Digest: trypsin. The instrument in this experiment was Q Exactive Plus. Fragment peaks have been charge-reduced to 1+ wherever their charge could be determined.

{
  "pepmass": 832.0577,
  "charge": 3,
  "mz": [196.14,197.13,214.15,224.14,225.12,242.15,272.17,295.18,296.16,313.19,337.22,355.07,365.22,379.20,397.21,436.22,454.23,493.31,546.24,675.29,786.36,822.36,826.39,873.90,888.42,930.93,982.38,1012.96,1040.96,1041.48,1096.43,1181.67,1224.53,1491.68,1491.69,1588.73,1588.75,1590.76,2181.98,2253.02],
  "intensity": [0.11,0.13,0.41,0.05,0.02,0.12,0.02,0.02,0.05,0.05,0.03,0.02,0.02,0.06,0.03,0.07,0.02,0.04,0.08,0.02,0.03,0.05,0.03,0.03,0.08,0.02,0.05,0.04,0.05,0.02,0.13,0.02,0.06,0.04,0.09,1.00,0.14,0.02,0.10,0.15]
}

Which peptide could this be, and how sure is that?
QIATGYNGTPPGIKNC[Carbamidomethyl]FEGGC[Carbamidomethyl]PR
Certainty: 99%

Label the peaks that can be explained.
214.15 (a2), 224.14 (b2-18), 225.12 (b2-17), 242.15 (b2), 272.17 (y2), 295.18 (b3-18), 296.16 (b3-17), 313.19 (b3), 365.22 (int. PPGI), 397.21 (b4-17), 454.23 (b5-17), 493.31 (int. PPGIK), 546.24 (y5), 675.29 (y6), 786.36 (y14-17^2), 822.36 (y7), 826.39 (parent-17^3), 873.90 (y16^2), 888.42 (b9-18), 930.93 (y17^2), 982.38 (y8), 1040.96 (y19^2), 1096.43 (y9), 1224.53 (y10), 1491.68 (y13), 1588.73 (y14), 2181.98 (y20), 2253.02 (y21)

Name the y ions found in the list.
y2, y5, y6, y7, y8, y9, y10, y13, y14, y16, y17, y19, y20 and y21.

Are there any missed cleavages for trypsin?
1 (after K14).

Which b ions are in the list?
b2 and b3.